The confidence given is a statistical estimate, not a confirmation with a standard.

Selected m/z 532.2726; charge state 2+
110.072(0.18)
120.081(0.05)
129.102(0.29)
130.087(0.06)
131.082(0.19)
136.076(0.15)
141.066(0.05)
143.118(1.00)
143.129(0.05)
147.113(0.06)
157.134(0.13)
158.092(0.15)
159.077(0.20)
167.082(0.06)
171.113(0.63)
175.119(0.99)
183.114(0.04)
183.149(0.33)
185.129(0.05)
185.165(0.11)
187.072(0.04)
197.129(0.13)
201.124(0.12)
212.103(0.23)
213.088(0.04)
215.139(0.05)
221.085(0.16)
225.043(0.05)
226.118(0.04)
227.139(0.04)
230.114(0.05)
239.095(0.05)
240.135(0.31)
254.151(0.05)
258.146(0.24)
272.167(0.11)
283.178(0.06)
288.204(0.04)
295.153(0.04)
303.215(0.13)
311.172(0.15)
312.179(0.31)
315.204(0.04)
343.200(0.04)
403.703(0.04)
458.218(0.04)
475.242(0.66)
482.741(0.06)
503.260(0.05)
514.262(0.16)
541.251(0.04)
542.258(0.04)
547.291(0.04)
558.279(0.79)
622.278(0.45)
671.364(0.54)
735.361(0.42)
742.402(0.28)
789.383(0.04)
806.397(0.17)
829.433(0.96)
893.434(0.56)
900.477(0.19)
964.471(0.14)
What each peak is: 175.119 (y1 +R), 312.179 (y2 +H), 475.242 (y3 +Y), 622.278 (y4 +M(ox)), 735.361 (y5 +L), 806.397 (y6 +A), 403.703 (y6 2+), 893.434 (y7 +S), 964.471 (y8 +A), 482.741 (y8 2+), 171.113 (b2 +VA), 258.146 (b3 +S), 158.092 (y1-NH3), 295.153 (y2-NH3), 458.218 (y3-NH3), 558.279 (y4-CH4SO), 671.364 (y5-CH4SO), 742.402 (y6-CH4SO), 829.433 (y7-CH4SO), 900.477 (y8-CH4SO), 240.135 (b3-H2O), 311.172 (b4-H2O), 143.118 (a2), 131.082 (internal-AS-CO), 141.066 (internal-AS-H2O), 157.134 (internal-AL-CO), 159.077 (internal-AS), 185.129 (internal-AL), 212.103 (internal-ASA-H2O), 230.114 (internal-ASA), 343.200 (internal-ASAL), 110.072 (Imm-H), 136.076 (Imm-Y)
ID: VASALM(ox)YHR, secure
Molecular formula: C46H74N14O13S
Calculated monoisotopic mass: 1062.5280 Da
Error: +2.4 ppm
Share of listed intensity explained: 80%
Bond coverage: 8 of 8
Taxon: Homo sapiens
Observed mass: 1062.531 Da
Order taken from the database: none

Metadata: Source organism: Homo sapiens. MS/MS fragmentation: HCD.